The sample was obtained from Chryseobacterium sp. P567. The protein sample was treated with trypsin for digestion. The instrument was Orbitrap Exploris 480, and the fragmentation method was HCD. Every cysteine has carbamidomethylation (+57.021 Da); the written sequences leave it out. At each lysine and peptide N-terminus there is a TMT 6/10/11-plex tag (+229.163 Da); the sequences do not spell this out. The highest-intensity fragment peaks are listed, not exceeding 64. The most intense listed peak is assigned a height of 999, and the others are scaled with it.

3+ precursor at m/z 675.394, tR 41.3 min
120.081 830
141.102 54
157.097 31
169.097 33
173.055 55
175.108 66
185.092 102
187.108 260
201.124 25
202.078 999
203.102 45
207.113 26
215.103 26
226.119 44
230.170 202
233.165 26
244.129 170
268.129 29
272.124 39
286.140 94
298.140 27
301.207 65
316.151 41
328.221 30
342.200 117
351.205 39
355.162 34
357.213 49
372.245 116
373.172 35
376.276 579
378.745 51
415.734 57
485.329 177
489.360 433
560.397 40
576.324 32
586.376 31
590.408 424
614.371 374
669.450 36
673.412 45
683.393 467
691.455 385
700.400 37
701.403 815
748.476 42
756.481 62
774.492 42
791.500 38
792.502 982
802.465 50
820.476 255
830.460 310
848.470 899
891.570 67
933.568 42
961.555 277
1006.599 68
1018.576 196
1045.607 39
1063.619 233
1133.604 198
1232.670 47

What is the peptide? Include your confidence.
- AALESFIGN(+0.98)VTTTLK - high

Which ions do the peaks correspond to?
- 120.081: imm(F)
- 173.055: internal GN(+0.98)
- 175.108: internal TT-CO
- 185.092: internal TT-H2O
- 187.108: internal N(+0.98)V-CO
- 201.124: internal VT
- 203.102: internal TT
- 215.103: internal N(+0.98)V
- 230.170: tag ion
- 272.124: internal GN(+0.98)V
- 286.140: internal IGN(+0.98)
- 298.140: internal N(+0.98)VT-H2O
- 301.207: b(1)
- 316.151: internal N(+0.98)VT
- 372.245: b(2)
- 373.172: internal GN(+0.98)VT
- 376.276: y(1)
- 485.329: b(3)
- 489.360: y(2)
- 586.376: a(4)
- 590.408: y(3)
- 614.371: b(4)
- 673.412: a(5)
- 683.393: b(5)-H2O
- 691.455: y(4)
- 701.403: b(5)
- 774.492: y(5)-H2O
- 792.502: y(5)
- 820.476: a(6)
- 830.460: b(6)-H2O
- 848.470: b(6)
- 891.570: y(6)
- 961.555: b(7)
- 1006.599: y(7)
- 1018.576: b(8)
- 1045.607: y(8)-H2O
- 1063.619: y(8)
- 1133.604: b(9)
- 1232.670: b(10)